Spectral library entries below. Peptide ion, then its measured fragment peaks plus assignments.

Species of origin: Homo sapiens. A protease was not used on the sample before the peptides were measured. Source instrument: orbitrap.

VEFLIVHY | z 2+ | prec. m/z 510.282
120.0811 52 <immonium F>
129.1026 9
136.0761 8 <immonium Y>
138.0667 4
159.0920 2
166.0867 11
183.1133 7
185.1653 2
199.1812 4 <LI-CO internal>
201.1239 77 <a2+>
209.1403 7 <VH-CO internal>
220.1087 7
227.1761 6 <LI internal>
229.1190 49 <b2+>
231.1137 4
233.1655 17 <FL-CO internal>
237.1354 26 <VH internal>
249.1241 7 <EF-CO internal>
257.0964 4
261.1606 33 <FL internal>
269.1616 8
273.1357 6
277.1192 11 <EF internal>
301.1301 17 <y2-H2O+>
311.1468 8
311.1972 2
319.1409 100 <y2+>
331.1155 9
350.2195 11 <IVH internal>
368.2303 3
372.1928 5 <EFL-H2O internal>
374.2447 14 <FLI internal>
376.1885 4 <b3+>
390.2036 13 <EFL internal>
400.1995 2 <y3-H2O+>
410.2516 3
418.2094 26 <y3+>
421.2087 3
427.2192 3
435.3079 3
463.3040 4 <LIVH internal>
466.2834 3
481.3190 3
492.2962 4
503.2883 3 <EFLI internal>
531.2933 14 <y4+>
540.3038 3
541.2899 3
580.3575 2
582.3788 5
591.3643 5
610.3736 4
644.3788 9 <y5+>
684.3547 3
688.4155 19
737.3748 3
745.4380 29
755.4243 3
791.4468 9 <y6+>
808.4075 3
810.4749 6
826.4626 2
876.4745 4
920.4901 2 <y7+>
Confidence: 99%

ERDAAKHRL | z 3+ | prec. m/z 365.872
83.6769 3
83.6881 3
83.6948 4
84.0448 4 <immonium E-H2O>
84.0812 24 <immonium K-NH3>
86.0968 14 <immonium L/I>
88.0761 20
100.0760 4
100.1124 7
110.0714 11 <immonium H>
115.0867 3
129.1022 61
130.7635 7
130.7780 4
136.0755 4
152.0565 2
173.0812 4
175.1187 3
182.0809 2
203.1026 4
236.8775 4
252.9087 4
253.9870 4
262.1812 2
264.8724 3
268.6683 4 <y4-NH3++>
276.1782 2
277.1399 3
278.9241 4
287.8149 3
288.2025 7 <y2+>
291.6771 4
294.1667 4
305.9354 5
306.9559 6
312.1770 12
328.1770 15
338.8009 7
355.8215 8
361.8116 4
383.1670 3 <b3-H2O+>
383.7488 3
401.1769 15 <b3+>
408.9505 3
414.2909 5
425.2609 100 <y3+>
440.2739 3
445.2138 17
472.2130 11 <b4+>
491.7597 5
515.2552 9 <a5+>
516.2909 10
525.2396 3 <b5-H2O+>
543.2511 17 <b5+>
544.2881 13
553.3564 35 <y4+>
560.2787 3
671.3453 6 <b6+>
695.4297 17 <y6+>
936.2152 3
964.5057 8 <b8+>
983.5366 38
1077.5881 19
1095.5981 77 <parent+>
Confidence: 99%

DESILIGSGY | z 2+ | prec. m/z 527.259
120.0812 40
129.1027 33
132.1024 15
136.0762 100 <immonium Y>
145.0614 5 <GS internal>
147.0446 5
159.0922 13
165.0553 23
171.1133 8 <IG internal>
173.1291 13 <SI-CO internal>
181.0615 14
182.0818 55 <y1+>
184.0726 10
185.0923 5
186.0765 4
188.0714 7
193.0978 16
197.1292 7
199.0723 9
199.1814 9 <IL-CO internal>
201.1241 14 <SI internal>
217.0827 44 <a2+>
226.1555 4
227.1758 5 <IL internal>
228.1353 4
229.1192 5
235.1199 4
239.1033 40 <y2+>
240.1351 3 <IGS-H2O internal>
242.1509 10
243.1347 12
245.0778 49 <b2+>
257.1245 5
258.1454 3 <IGS internal>
267.1081 4
272.1041 3
296.0887 4
312.1570 4
314.0993 49 <b3-H2O+>
314.2079 6 <SIL internal>
323.1069 4
325.1635 3
326.1354 5 <y3+>
331.1658 8
332.1097 25 <b3+>
347.1369 3
354.1664 3
358.1621 3
365.1467 24 <y4-H2O+>
382.1624 3
396.1525 3
399.1883 6
408.1407 7
417.1995 4 <a4+>
427.1839 30 <b4-H2O+>
433.2790 3
445.1939 12 <b4+>
477.1613 6
493.2052 3
509.2356 4
540.2689 4 <b5-H2O+>
558.2780 4 <b5+>
737.3334 5
808.4756 3
Confidence: 99%

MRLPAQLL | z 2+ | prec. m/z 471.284
70.0658 13 <immonium P>
72.0814 13
73.0289 2
74.0606 2
83.6913 3
83.7040 4
83.7106 4
84.0448 7 <immonium Q-NH3>
84.0812 5
86.0969 100 <immonium L/I>
87.0445 2
100.1126 4
104.0532 3 <immonium M>
117.0547 2
120.0807 3
129.1023 8
130.7621 2
130.7763 2
130.7877 6
130.7995 5
132.1020 24 <y1+>
133.0859 3
136.0757 2
143.1179 3
157.1337 4
169.0974 2 <PA internal>
173.1286 9
177.1126 4
185.1283 3
188.0707 2
199.1804 6
201.1233 21
203.0849 4
205.1185 2
210.9471 2
227.1750 4 <y2-H2O+>
228.1341 2
235.1654 3
243.1343 2
245.1858 18 <y2+>
271.1222 3 <b2-NH3+>
271.1676 3
288.1487 2 <b2+>
297.1550 2 <PAQ internal>
340.6801 3 <b6-NH3++>
401.2338 6 <b3+>
421.6909 3
454.1310 2
459.2190 3
498.2851 5 <b4+>
523.1683 2
541.3286 3 <y5+>
569.3226 30 <b5+>
569.3701 2
586.3511 15
629.3735 5
646.3906 2
669.3835 16 <a6+>
680.3557 2 <b6-NH3+>
697.3805 86 <b6+>
742.4561 2
765.4442 10
782.4697 13 <a7+>
810.4651 12 <b7+>
Confidence: 99%

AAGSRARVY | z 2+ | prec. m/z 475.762
129.1026 21
136.0761 4 <immonium Y>
143.0820 8 <b2+>
152.0572 1
165.0551 2
172.0973 2
175.1194 2
182.0817 3 <y1+>
185.0926 1
187.1082 1
200.1403 1
201.1239 1
226.1557 4
331.0996 2
376.7121 1 <b8-NH3++>
399.1997 1
443.2378 1 <b5+>
466.7583 2 <parent-H2O++>
467.2522 2 <parent-NH3++>
486.2808 1
493.8414 2
508.2889 4 <y4+>
511.2758 3
572.3175 2
582.3098 1
610.3430 1
628.3548 6
642.3793 1 <a7+>
647.3644 3 <y5-NH3+>
653.3442 6 <b7-NH3+>
670.3755 11 <b7+>
681.3813 2
688.3863 22
699.3906 2
724.4238 3
734.3969 6 <y6-NH3+>
741.4501 2 <a8+>
752.4221 2 <b8-NH3+>
766.4253 1
769.4462 2 <b8+>
787.4575 50
791.4182 29 <y7-NH3+>
862.4550 15 <y8-NH3+>
879.4839 2 <y8+>
891.4799 2
915.4844 5
950.5186 100 <parent+>
Confidence: 99%